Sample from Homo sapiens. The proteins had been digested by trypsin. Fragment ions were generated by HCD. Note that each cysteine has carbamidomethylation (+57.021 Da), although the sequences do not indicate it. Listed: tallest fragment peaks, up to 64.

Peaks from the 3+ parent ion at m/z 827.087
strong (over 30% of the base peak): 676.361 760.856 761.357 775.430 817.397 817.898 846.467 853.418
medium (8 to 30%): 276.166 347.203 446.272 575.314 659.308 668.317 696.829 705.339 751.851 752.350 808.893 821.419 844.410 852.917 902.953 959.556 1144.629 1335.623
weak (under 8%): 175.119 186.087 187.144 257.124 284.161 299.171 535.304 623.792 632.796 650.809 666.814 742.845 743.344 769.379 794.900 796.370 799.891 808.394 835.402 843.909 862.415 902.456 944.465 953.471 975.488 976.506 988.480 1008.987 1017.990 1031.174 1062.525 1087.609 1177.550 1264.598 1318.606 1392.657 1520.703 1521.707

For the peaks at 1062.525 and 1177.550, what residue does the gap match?
They sit 115.025 apart, and that matches aspartate (D) (residue mass 115.027).

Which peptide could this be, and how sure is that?
STIM[+15.9949]LYHISDSAGQLAVTEVATR
Est. probability: 99%
Other contenders: none found

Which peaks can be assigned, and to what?
y1 = 175.119, GQ internal = 186.087, AGQ internal = 257.124, y2 = 276.166, b3-H2O = 284.161, GQL internal = 299.171, y3 = 347.203, y4 = 446.272, y10-H2O++ = 535.304, y5 = 575.314, b11-H2O++ = 623.792, b11++ = 632.796, b12-H2O++ = 659.308, b12++ = 668.317, y6 = 676.361, b13++ = 696.829, b14-H2O++ = 751.851, b14-H2O++ 13C = 752.350, b14++ = 760.856, b14++ 13C = 761.357, y7 = 775.430, b15-H2O++ = 808.394, b15-H2O++ 13C = 808.893, b15++ = 817.397, b15++ 13C = 817.898, parent-NH3+++ = 821.419, b16-H2O++ = 843.909, b16-H2O++ 13C = 844.410, y8 = 846.467, b16++ = 852.917, b16++ 13C = 853.418, b7 = 862.415, b17++ = 902.456, b17++ 13C = 902.953, b18-NH3++ = 944.465, y9 = 959.556, b8 = 975.488, b19-NH3++ = 1008.987, b9 = 1062.525, y10 = 1087.609, y11 = 1144.629, b10 = 1177.550, b12 = 1335.623, b14 = 1520.703, b14 13C = 1521.707